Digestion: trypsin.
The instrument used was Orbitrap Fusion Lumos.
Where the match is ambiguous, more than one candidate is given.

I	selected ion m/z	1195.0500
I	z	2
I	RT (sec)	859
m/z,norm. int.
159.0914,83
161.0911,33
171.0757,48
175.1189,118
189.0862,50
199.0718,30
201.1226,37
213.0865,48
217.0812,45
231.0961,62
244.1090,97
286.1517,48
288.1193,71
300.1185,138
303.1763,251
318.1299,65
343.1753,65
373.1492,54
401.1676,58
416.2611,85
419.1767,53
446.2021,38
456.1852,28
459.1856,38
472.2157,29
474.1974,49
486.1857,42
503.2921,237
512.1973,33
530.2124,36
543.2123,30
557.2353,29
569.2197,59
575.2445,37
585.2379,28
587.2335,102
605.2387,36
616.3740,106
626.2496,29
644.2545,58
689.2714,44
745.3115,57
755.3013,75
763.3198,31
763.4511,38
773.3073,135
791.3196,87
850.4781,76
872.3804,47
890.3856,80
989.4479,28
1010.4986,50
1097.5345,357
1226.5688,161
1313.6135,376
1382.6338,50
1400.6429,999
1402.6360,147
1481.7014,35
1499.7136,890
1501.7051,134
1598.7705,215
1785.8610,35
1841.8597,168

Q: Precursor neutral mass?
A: From (m/z − 1.00728) × 2 we get 2388.085 Da.

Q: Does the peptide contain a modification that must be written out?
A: Yes, this peptide has carbamidomethylation on C14.

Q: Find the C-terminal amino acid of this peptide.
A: R, arginine.

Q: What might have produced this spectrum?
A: TSETEGWVVSSESC[Carbamidomethyl]SFLSIGAR
Confidence: 0.99
Next best: none found

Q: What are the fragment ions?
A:
mz,ion
1400.6429,y13+
1499.7136,y14+
1313.6135,y12+
1097.5345,y10+
303.1763,y3+
503.2921,y5+
1598.7705,y15+
1841.8597,y17+
1226.5688,y11+
300.1185,b3-H2O+
773.3073,b7-H2O+
175.1189,y1+
616.3740,y6+
587.2335,b6-H2O+
244.1090,int(GW)
791.3196,b7+
416.2611,y4+
159.0914,Imm-W
890.3856,b8+
850.4781,y8+
288.1193,int(TEG)
343.1753,int(GWV)
318.1299,b3+
231.0961,int(ET)
401.1676,b4-H2O+
373.1492,int(EGW)
419.1767,b4+
1010.4986,y9+
189.0862,b2+
1382.6338,y13-H2O+
474.1974,int(TEGW)
286.1517,y3-NH3+
213.0865,int(ET-H2O)
171.0757,b2-H2O+
872.3804,b8-H2O+
217.0812,int(SE)
763.4511,y7+
201.1226,int(LS)
605.2387,b6+
530.2124,b5-H2O+
1481.7014,y14-H2O+
161.0911,a2+
763.3198,a7+
199.0718,int(SE-H2O)
472.2157,int(EGWV)
989.4479,b9+

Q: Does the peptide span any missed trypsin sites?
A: Zero.

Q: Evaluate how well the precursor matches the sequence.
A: Referenced to the computed m/z of 1195.0525, the error is -2.1 ppm.

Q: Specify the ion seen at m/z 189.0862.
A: That's b2+ at m/z 189.0862, in other words the first 2 residues (TS), charge 1+.